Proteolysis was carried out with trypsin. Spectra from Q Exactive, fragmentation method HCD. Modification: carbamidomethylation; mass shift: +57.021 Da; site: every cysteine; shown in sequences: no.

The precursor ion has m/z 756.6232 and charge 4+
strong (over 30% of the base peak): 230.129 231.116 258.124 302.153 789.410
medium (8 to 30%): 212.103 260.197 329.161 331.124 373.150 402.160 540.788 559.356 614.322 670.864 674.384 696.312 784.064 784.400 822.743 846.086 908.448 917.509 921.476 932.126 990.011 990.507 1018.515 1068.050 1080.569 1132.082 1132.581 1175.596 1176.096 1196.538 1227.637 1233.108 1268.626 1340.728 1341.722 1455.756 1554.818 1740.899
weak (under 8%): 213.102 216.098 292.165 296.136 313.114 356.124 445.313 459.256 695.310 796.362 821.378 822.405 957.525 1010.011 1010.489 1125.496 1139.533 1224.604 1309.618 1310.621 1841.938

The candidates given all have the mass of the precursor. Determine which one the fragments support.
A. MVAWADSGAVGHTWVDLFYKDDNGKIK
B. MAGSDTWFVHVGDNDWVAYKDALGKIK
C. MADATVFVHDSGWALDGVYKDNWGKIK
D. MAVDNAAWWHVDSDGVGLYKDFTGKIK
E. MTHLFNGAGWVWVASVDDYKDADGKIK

Pick A, MVAWADSGAVGHTWVDLFYKDDNGKIK.

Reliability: confident, 99%
Identified fragments:
216.098,int(SGA)
230.129,int(AW-CO)
231.116,b2
258.124,int(AW)
260.197,y2
292.165,int(YK)
296.136,int(GHT)
302.153,b3
329.161,int(AWA)
331.124,int(ADSG)
373.150,int(WAD)
445.313,y4
459.256,y8++
540.788,y9++
559.356,y5
614.322,y10++
670.864,y11++
674.384,y6
784.064,y21+++
784.400,y21+++ M+1
789.410,y7
822.405,y22+++
822.743,y22+++ M+1
846.086,y23+++
917.509,y8
921.476,y15++
990.011,y16++
990.507,y16++ M+1
1010.011,y17-NH3++
1018.515,y17++
1068.050,y18++
1080.569,y9
1132.082,y20++
1132.581,y20++ M+1
1175.596,y21++
1176.096,y21++ M+1
1224.604,y22-NH3++
1227.637,y10
1233.108,y22++
1268.626,y23++
1340.728,y11
1341.722,y11 M+1
1455.756,y12
1554.818,y13
1740.899,y14
1841.938,y15